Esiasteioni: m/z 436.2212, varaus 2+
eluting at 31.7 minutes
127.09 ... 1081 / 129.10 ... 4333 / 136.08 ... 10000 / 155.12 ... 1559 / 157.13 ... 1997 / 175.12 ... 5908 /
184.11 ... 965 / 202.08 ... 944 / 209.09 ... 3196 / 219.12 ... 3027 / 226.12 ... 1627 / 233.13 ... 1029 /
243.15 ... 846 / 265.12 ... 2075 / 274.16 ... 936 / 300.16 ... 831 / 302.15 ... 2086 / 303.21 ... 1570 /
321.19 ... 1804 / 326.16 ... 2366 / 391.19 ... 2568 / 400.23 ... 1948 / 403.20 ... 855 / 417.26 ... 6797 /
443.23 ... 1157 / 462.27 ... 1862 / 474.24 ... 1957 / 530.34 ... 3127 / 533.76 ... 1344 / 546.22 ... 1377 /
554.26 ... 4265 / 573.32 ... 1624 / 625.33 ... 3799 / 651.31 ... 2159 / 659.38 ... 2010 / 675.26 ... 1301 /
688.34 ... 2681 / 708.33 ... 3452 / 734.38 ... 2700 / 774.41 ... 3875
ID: M[Oxidation]VYTSVR (0.98)
Modified residues: oxidation on M1
Formula: C37H62N10O12S
Calculated mass: 870.4269 Da
Backbone bonds with an ion: 3 of 6
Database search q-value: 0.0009
From protein: ESX-5 secretion system protein EccC5 (eccC5, P9WNA5)
Taxon: Mycobacterium tuberculosis
Neutral mass: 870.428 Da
Order not fixed by the main ion series: M1-V2, T4-V6
Annotation: immonium Y at 136.08 | y1 at 175.12 | a2 at 219.12 | y4 at 462.27 | y5 at 625.33
Further peaks fit a co-eluting peptide: NKYEDEINKR, charge 3, m/z 436.89; its peaks: b2 at 243.15 | y2 at 303.21 | y3 at 417.26 | y4 at 530.34 | y5 at 659.38 | y6 at 774.41

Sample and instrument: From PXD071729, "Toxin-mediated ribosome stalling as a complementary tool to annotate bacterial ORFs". The origin of the sample is Mycobacterium tuberculosis H37Rv. Peptides were produced with trypsin as the protease. Instrument = Orbitrap Eclipse.